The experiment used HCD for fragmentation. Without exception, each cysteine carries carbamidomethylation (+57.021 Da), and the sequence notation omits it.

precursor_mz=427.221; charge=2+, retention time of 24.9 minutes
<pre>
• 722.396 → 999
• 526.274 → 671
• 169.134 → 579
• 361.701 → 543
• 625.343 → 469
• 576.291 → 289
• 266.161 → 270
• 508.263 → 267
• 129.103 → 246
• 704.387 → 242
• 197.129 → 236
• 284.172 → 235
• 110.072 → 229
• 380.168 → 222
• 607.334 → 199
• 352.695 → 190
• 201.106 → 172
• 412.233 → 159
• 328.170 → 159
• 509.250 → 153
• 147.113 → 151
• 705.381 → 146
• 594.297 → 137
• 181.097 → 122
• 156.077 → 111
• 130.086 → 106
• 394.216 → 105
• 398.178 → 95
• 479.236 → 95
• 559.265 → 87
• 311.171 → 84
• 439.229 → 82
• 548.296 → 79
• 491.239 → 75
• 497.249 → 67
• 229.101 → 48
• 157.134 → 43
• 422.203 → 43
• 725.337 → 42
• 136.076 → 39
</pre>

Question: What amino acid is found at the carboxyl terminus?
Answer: The residue is lysine (K).

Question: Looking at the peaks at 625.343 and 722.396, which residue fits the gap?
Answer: The gap is 97.053, which matches proline (P), residue mass 97.053.

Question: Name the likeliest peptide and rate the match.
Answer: MPVNGAHK (high)

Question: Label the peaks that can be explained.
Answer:
y7 722.396
y5 526.274
internal PV-28 169.134
y7^2 361.701
y6 625.343
internal PVNGAH 576.291
y2-18 266.161
y1-18 129.103
internal PV 197.129
y2 284.172
Imm-H 110.072
internal NGAH 380.168
a2 201.106
y4 412.233
b3 328.170
y5-17 509.250
y1 147.113
y1-17 130.086
internal PVN 311.171
internal PVNGA 439.229
b2 229.101

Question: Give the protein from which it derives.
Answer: Serine hydroxymethyltransferase, cytosolic (SHMT1, P34896), residues 3 to 10.

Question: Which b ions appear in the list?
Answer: b2 and b3.

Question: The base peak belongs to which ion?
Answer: m/z 722.396 is identified as y7, representing the last 7 residues (PVNGAHK), charge 1+.